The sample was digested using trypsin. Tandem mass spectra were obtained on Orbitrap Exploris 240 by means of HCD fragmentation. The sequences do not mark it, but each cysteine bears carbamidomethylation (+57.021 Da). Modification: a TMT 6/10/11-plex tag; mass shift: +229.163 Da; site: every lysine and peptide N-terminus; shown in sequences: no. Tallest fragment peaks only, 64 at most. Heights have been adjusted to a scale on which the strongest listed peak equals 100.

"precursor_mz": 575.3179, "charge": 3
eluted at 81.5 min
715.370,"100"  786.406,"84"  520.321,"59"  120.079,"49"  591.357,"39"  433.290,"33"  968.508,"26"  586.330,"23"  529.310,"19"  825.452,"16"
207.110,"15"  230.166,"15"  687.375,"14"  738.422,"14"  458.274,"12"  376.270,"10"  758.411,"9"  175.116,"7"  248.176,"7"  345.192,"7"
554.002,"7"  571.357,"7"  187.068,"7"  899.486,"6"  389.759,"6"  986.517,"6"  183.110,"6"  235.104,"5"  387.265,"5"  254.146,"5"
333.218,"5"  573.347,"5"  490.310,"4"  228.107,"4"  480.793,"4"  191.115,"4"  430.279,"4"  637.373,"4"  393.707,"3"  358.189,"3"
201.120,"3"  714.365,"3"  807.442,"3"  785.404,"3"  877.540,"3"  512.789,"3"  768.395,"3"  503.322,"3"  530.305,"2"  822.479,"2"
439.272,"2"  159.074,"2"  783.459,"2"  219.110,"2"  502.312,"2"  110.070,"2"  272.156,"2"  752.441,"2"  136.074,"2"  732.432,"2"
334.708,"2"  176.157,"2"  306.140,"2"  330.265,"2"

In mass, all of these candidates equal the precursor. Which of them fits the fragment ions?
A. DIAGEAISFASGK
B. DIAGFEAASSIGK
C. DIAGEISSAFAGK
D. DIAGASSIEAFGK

Select A (DIAGEAISFASGK). Matched b and y ions stand at 14 for A, 6 for B, 7 for C and 6 for D.

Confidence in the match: 0.99
Explained peaks: 120.079 = imm. F, 159.074 = internal AS, 183.110 = internal IS-H2O, 187.068 = internal GE, 191.115 = internal FA-CO, 201.120 = internal IS, 207.110 = internal SF-CO, 219.110 = internal FA, 230.166 = intact tag, 235.104 = internal SF, 254.146 = internal AIS-H2O, 272.156 = internal AIS, 306.140 = internal SFA, 345.192 = b1, 376.270 = y1, 430.279 = a2, 433.290 = y2, 458.274 = b2, 502.312 = y3-H2O, 520.321 = y3, 529.310 = b3, 573.347 = y4-H2O, 586.330 = b4, 591.357 = y4, 687.375 = a5, 715.370 = b5, 738.422 = y5, 758.411 = a6, 768.395 = b6-H2O, 786.406 = b6, 807.442 = y6-H2O, 825.452 = y6, 899.486 = b7, 968.508 = b8-H2O, 986.517 = b8